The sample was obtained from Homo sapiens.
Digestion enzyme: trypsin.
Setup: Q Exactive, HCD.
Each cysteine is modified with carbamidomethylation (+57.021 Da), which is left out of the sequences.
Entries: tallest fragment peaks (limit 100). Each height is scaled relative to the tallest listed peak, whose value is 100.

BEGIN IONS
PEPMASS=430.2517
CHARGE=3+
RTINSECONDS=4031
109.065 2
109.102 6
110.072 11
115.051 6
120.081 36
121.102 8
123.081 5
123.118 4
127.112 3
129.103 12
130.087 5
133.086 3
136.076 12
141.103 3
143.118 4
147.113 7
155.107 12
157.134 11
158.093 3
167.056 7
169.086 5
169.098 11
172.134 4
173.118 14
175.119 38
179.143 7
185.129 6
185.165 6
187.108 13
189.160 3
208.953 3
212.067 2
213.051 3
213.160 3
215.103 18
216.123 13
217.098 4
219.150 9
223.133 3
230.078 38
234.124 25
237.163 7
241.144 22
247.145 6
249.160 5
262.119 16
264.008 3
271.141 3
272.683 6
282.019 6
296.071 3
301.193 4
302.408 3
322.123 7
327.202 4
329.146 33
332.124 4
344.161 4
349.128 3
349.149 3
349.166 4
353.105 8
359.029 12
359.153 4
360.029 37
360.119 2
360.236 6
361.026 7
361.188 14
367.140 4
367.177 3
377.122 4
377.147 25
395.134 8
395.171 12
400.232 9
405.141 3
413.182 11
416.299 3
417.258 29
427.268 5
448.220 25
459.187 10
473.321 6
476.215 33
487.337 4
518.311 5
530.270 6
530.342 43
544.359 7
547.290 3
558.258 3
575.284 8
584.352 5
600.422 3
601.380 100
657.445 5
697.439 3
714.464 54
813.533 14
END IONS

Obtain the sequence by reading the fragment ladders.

The precursor sits at m/z 430.2517 with charge 3+, so the neutral mass is 1287.733 Da.

From the C-terminus, the y series, with water plus one proton (19.018) as its origin:
y1 175.119: +156.101 = R
y? 417.258: +242.139 = perhaps E + L/I, or K + N (order unknown)
y? 530.342: +113.084 = L/I
y? 601.380: +71.038 = A
y? 714.464: +113.084 = L/I
y? 813.533: +99.069 = V
How far from the last y ion to MH+? 475.21 = a gap (residues unknown)

b ions in order from the N-terminus, measured from a proton (1.007):
b2 215.103: +214.096 = perhaps D + V (order unknown)
b3 329.146: +114.043 = N
b4 476.215: +147.069 = F
b5 575.284: +99.069 = V

These steps get as far as [gap 214.096]NFVLAL[gap 242.139]R, leaving the gaps open. L = Leu or Ile.

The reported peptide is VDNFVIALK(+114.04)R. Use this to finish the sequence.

214.096: VD, 214.095 by calculation
242.139: K(+114.04), 242.138 by calculation
Whole peptide: calculated 1287.730 Da, measured 1287.733.

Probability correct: 99%
Assignments:
601.380: y4
714.464: y5
530.342: y3
175.119: y1
230.078: int(DN)
120.081: imm(F)
476.215: b4
329.146: b3
417.258: y2
377.147: int(DNF)
448.220: a4
234.124: int(NF-CO)
215.103: b2
262.119: int(NF)
813.533: y6
361.188: int(NFV)
187.108: a2
157.134: int(IA-CO)
459.187: b4-NH3
219.150: int(FV-CO)
400.232: y2-NH3
575.284: b5
185.129: int(IA)
247.145: int(FV)
185.165: int(VI-CO)
584.352: y4-NH3
427.268: int(ALK(+114.04))
301.193: y4 2+
558.258: b5-NH3
158.093: y1-NH3
547.290: a5
213.160: int(VI)
697.439: y5-NH3